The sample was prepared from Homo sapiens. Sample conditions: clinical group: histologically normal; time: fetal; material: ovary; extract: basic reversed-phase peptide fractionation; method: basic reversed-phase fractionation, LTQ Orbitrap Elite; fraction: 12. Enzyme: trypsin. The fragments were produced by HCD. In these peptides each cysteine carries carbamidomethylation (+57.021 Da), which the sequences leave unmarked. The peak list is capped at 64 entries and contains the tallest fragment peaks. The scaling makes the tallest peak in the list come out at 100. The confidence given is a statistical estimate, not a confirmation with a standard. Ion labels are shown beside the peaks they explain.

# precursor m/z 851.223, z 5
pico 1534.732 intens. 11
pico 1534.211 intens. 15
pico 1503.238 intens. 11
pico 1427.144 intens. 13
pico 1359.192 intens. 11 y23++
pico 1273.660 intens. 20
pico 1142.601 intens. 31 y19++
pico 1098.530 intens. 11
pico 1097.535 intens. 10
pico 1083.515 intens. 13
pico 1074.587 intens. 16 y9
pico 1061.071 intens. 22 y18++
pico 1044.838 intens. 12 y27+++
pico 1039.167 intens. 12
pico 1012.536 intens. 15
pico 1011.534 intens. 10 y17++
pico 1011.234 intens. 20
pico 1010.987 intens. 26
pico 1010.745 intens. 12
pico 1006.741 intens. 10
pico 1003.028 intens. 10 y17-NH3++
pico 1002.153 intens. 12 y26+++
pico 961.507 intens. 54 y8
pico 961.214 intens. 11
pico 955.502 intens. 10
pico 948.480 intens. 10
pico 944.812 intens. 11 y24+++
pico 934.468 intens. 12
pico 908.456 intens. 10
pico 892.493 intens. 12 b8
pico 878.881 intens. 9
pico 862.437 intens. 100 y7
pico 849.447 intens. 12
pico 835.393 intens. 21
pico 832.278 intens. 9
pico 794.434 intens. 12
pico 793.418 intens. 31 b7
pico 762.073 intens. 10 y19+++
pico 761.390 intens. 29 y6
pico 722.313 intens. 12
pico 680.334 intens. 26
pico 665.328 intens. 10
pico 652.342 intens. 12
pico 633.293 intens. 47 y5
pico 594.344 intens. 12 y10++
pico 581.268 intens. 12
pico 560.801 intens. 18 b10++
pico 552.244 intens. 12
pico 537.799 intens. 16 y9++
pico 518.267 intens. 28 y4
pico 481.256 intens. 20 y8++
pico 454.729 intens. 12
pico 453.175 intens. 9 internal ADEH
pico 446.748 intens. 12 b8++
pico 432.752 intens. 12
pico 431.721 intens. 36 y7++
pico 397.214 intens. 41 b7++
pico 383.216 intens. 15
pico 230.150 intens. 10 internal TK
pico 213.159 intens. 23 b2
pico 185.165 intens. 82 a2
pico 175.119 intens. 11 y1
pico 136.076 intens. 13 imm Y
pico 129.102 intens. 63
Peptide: IVKADEHVIDQGDDGDNFYVIERGTYDILVTKDNQTR
ID confidence: 0.99
Modifications: none
Formula: C184H287N51O65
Monoisotopic mass: 4251.0720 Da
Intensity explained: 60%
Organism: Homo sapiens
Stretches of unproven order: I1-V2, K3-H7, I9-D10, G12-D13, G15-F18, I21-D27, N34-T36